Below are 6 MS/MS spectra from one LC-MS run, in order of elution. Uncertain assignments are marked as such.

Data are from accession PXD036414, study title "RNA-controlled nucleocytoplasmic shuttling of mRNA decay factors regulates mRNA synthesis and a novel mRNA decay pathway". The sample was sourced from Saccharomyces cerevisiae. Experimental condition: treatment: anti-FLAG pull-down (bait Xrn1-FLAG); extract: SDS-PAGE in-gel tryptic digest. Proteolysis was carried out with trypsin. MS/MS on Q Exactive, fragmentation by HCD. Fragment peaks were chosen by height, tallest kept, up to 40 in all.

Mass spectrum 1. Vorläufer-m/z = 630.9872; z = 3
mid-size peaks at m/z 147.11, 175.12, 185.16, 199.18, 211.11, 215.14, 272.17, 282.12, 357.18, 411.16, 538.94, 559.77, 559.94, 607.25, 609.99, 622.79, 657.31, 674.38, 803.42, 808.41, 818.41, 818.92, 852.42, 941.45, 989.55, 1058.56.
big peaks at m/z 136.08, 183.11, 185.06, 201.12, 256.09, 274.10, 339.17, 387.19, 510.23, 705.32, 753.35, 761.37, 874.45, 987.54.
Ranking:
* VLHM(ox)LSENFEEEIRK at M+1, 60%
Fragment annotation: 147.11 = y1, 674.38 = y5, 803.42 = y6, 559.94 = y13(3+), 808.41 = b7-H2O, 185.16 = a2

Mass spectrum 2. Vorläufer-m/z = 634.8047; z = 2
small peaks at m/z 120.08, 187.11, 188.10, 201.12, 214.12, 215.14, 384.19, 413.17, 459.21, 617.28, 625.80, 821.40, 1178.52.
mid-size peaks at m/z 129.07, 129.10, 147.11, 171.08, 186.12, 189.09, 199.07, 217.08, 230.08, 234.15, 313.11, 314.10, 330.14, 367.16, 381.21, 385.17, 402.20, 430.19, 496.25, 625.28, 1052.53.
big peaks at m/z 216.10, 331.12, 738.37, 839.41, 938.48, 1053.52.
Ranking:
* TNN(deam)VTLEDFSK, 60%
* TN(deam)NVTLEDFSK, 40%
The fragments leave the site open.
Fragment annotation (best match): 147.11 = y1, 234.15 = y2, 381.21 = y3, 496.25 = y4, 625.28 = y5, 738.37 = y6, 839.41 = y7, 938.48 = y8, 1053.52 = y9, 216.10 = b2, 331.12 = b3, 430.19 = b4, 129.10 = y1-H2O, 821.40 = y7-H2O, 199.07 = b2-NH3, 313.11 = b3-H2O, 314.10 = b3-NH3, 413.17 = b4-NH3, 188.10 = a2, 402.20 = a4, 625.80 = p-H2O(2+), 201.12 = int. VT, 215.14 = int. TL, 230.08 = int. NN(deam), 459.21 = int. TLED, 120.08 = F immonium

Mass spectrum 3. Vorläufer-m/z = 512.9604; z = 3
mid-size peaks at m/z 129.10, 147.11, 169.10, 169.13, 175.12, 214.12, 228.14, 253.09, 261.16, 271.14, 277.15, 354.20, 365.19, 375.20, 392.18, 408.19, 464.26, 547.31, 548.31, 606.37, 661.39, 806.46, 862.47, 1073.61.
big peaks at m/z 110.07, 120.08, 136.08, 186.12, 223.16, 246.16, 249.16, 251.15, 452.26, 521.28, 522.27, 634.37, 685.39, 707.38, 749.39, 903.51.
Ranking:
* HINVGIPVK(cam)FEAR, 90%
Fragment annotation: 175.12 = y1, 246.16 = y2, 375.20 = y3, 522.27 = y4, 707.38 = y5, 354.20 = y5(2+), 806.46 = y6, 903.51 = y7, 452.26 = y7(2+), 1073.61 = y9, 251.15 = b2, 365.19 = b3, 464.26 = b4, 521.28 = b5, 634.37 = b6, 223.16 = a2, 606.37 = a6, 186.12 = int. NV-CO, 214.12 = int. NV, 228.14 = int. IN, 271.14 = int. NVG, 110.07 = H immonium, 120.08 = F immonium

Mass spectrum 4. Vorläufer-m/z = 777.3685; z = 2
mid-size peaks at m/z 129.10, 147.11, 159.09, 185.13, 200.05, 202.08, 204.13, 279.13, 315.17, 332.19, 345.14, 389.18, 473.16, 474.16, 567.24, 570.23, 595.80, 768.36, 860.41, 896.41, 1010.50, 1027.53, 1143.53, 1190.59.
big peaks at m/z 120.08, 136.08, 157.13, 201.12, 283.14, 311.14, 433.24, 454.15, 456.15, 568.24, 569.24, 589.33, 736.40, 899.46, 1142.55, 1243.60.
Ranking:
* FYTN(deam)QYFGVTQGK, 98%
Fragment annotation: 147.11 = y1, 204.13 = y2, 332.19 = y3, 433.24 = y4, 589.33 = y6, 736.40 = y7, 899.46 = y8, 1027.53 = y9, 1142.55 = y10, 1243.60 = y11, 311.14 = b2, 129.10 = y1-H2O, 315.17 = y3-NH3, 1010.50 = y9-NH3, 283.14 = a2, 768.36 = p-H2O(2+), 201.12 = int. VT, 345.14 = int. TN(deam)Q, 120.08 = F immonium, 136.08 = Y immonium

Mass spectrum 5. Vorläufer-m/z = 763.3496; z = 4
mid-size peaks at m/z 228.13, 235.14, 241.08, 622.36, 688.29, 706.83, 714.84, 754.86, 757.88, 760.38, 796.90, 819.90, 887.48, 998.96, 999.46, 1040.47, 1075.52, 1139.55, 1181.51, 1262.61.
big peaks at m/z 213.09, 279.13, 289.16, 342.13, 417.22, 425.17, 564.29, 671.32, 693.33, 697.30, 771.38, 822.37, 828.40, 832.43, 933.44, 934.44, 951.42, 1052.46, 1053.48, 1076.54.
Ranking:
* SKGSYSLKM(ox)DLDSINPDETEEEFQNR at M+2, 90%
Fragment annotation: 289.16 = y2, 417.22 = y3, 564.29 = y4, 693.33 = y5, 822.37 = y6, 951.42 = y7, 1052.46 = y8, 1181.51 = y9, 697.30 = y11(2+), 671.32 = b12(2+), 714.84 = b13(2+), 771.38 = b14(2+), 828.40 = b15(2+), 934.44 = b17(2+), 998.96 = b18(2+), 688.29 = y11-H2O(2+), 1040.47 = b19-H2O(2+), 213.09 = int. PD, 228.13 = int. IN, 342.13 = int. PDE, 999.46 = b18(2+)+i

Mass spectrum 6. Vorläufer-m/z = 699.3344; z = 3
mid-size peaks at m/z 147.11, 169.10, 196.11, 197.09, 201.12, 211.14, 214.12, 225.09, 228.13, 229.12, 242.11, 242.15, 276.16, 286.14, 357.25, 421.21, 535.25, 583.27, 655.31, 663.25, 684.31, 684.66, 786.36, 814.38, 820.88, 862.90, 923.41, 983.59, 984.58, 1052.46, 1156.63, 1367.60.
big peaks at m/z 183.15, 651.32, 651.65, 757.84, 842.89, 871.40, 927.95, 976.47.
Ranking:
* (cam)-SPLGGIFSDIEHNHC(cam)VEK, 80%
Fragment annotation: 147.11 = y1, 276.16 = y2, 535.25 = y4, 786.36 = y6, 923.41 = y7, 1052.46 = y8, 1367.60 = y11, 757.84 = y12(2+), 814.38 = y13(2+), 842.89 = y14(2+), 871.40 = y15(2+), 927.95 = y16(2+), 976.47 = y17(2+), 651.32 = y17(3+), 242.11 = b2, 862.90 = y15-NH3(2+), 214.12 = a2, 183.15 = int. PL-CO, 201.12 = int. DI-CO, 211.14 = int. PL, 228.13 = int. LGG, 229.12 = int. DI, 651.65 = y17(3+)+i